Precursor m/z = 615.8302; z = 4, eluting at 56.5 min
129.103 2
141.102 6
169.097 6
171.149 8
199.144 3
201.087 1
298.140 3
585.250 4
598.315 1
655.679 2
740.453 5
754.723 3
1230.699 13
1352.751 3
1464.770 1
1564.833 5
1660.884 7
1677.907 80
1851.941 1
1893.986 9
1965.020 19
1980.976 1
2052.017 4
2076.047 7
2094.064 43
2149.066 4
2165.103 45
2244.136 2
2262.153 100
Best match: VVPAEATDPVEQRAQEAPRRQL (confidence 0.90)
Intensity explained: 92%
Backbone bonds with an ion: 9 of 21
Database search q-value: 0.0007
Source protein: Cholecystokinin (Cck, P09240)
Protein positions: 23-44
Observed mass: 2459.292 Da
Residues whose order the peaks leave open: P9-E11, Q12-E16, A17-L22
Peak labels: 740.453: y6, 1352.751: y11, 1677.907: y14, 598.315: y15^3+, 1893.986: y16, 1965.020: y17, 655.679: y17^3+, 2094.064: y18, 2165.103: y19, 2262.153: y20, 754.723: y20^3+, 199.144: b2, 1464.770: y12-NH3, 1660.884: y14-NH3, 2076.047: y18-H2O, 2244.136: y20-H2O, 171.149: a2, 141.102: internal-PA-CO, 169.097: internal-PA, 201.087: internal-AE, 298.140: internal-PAE, 585.250: internal-PAEATD

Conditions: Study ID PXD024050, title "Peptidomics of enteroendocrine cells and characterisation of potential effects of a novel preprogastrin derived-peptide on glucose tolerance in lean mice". The sample originates from Mus musculus. Prep note: protease digestion skipped. Instrument for these spectra: Q Exactive.